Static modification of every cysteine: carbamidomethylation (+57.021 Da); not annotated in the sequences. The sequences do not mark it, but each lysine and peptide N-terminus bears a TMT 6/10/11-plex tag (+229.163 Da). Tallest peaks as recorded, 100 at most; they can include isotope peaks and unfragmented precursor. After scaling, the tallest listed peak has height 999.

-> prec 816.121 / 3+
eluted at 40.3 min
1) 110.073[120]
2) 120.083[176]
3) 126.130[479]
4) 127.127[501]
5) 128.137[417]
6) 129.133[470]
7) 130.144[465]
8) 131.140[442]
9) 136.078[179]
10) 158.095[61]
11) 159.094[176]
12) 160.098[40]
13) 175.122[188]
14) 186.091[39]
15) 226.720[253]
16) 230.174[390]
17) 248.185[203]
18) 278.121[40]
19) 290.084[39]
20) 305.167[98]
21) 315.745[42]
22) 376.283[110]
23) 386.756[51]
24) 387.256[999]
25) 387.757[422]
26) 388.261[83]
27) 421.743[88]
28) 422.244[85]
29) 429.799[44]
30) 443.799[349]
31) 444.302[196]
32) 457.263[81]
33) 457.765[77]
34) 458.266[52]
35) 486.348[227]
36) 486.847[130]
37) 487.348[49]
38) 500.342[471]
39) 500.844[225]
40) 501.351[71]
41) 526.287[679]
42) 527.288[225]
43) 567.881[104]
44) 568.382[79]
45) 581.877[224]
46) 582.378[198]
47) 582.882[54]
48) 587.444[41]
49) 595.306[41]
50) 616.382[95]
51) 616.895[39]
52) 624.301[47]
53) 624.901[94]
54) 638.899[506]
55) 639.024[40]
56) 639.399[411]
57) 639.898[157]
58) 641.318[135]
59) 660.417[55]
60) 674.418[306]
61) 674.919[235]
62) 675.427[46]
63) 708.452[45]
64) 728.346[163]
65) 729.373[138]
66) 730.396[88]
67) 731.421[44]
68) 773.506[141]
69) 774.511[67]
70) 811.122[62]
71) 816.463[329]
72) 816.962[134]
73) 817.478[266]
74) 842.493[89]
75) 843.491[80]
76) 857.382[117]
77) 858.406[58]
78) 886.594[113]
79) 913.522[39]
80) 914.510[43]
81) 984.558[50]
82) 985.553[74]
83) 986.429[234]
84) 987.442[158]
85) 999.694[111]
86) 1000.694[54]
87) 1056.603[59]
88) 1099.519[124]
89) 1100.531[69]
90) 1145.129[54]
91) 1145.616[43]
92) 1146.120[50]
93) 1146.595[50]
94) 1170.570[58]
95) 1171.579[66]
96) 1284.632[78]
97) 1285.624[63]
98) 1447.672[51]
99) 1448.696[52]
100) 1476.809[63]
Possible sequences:
  KADLLYNAIEESN[Deamidated]GFFR 99%
Monoisotopic mass: 2445.2946 Da
Cleavages seen: 12 of 16
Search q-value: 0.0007
Measured neutral mass: 2445.341 Da
Residues whose order the peaks leave open: A2-D3, G14-F16
Peaks accounted for: Imm-F (120.08); reporter (126.13); reporter (127.13); reporter (128.14); reporter (129.13); reporter (130.14); reporter (131.14); Imm-Y (136.08); y1-NH3 (158.10); y1 (175.12); internal-NA (186.09); whole tag (230.17); internal-YN (278.12); y2-NH3 (305.17); b3++ (387.26); b3++ isotope (387.76); b3++ 2nd isotope (388.26); b4++ (443.80); b4++ isotope (444.30); b5++ (500.34); b5++ isotope (500.84); b5++ 2nd isotope (501.35); y4 (526.29); y4 isotope (527.29); b6++ (581.88); b6++ isotope (582.38); b6++ 2nd isotope (582.88); b1 (587.44); b7++ (638.90); b7++ isotope (639.40); b7++ 2nd isotope (639.90); y5 (641.32); b8++ (674.42); b8++ isotope (674.92); b8++ 2nd isotope (675.43); y6 (728.35); b3 (773.51); b3 isotope (774.51); b4 (886.59); y8 (986.43); y8 isotope (987.44); y9 (1099.52); y9 isotope (1100.53); y10 (1170.57); y10 isotope (1171.58); y12 (1447.67); y12 isotope (1448.70)

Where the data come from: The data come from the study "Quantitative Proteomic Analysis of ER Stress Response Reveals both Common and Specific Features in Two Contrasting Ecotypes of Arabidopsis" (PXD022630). The analysed material came from Arabidopsis thaliana. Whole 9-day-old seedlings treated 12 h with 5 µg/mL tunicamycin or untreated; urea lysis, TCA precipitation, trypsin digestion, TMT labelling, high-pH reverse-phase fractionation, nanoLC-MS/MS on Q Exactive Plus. The sample: material: whole seedlings. Protein cleavage by trypsin. Fragmented by HCD.